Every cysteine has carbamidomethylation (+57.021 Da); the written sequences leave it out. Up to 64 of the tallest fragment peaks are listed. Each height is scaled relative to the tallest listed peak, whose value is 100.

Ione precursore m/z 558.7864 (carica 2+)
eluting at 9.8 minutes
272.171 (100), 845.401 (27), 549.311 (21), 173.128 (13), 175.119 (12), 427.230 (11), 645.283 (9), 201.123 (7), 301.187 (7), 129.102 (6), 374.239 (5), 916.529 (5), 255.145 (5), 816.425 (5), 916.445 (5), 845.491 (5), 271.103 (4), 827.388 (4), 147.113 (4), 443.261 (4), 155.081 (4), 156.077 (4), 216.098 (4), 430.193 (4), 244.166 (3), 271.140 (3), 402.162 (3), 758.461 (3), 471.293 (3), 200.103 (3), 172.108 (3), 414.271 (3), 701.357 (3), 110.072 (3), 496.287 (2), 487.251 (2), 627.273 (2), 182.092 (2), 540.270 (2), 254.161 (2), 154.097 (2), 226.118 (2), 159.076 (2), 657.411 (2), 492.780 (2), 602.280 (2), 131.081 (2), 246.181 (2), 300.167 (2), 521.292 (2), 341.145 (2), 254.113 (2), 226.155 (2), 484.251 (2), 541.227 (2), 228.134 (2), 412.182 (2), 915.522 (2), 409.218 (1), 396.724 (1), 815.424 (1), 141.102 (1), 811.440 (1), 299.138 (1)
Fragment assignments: 175.119 is y1, 272.171 is y2, 701.357 is y6, 916.445 is y8, 201.123 is b2, 487.251 is b5, 602.280 is b6, 845.401 is b8, 254.161 is y2-H2O, 255.145 is y2-NH3, 827.388 is b8-H2O, 173.128 is a2, 172.108 is QA-CO internal, 200.103 is QA internal, 216.098 is SQ internal, 402.162 is SQAD internal, 430.193 is ADKD internal
Suggested sequence: SISQADKDPR 0.99
Formula: C45H77N15O18
Theoretical neutral mass: 1115.5571 Da
Precursor error: +1.0 ppm
Bond coverage: 6 of 9
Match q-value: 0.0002
Protein: NADH-dehydrogenase (Ubiquinone) (A0A0F7SRV2)
Position in protein: 344-353
Measured neutral mass: 1115.558 Da

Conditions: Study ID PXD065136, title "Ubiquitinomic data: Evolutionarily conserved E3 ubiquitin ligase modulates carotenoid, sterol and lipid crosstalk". Species of origin: Phaffia rhodozyma. Conditions of this sample: strain: CBS 6938; material: cells; time: 12 h culture; extract: K-ε-GG ubiquitin remnant peptide enrichment. Enzyme used for proteolysis: trypsin. Which instrument and fragmentation? Q Exactive HF-X and HCD.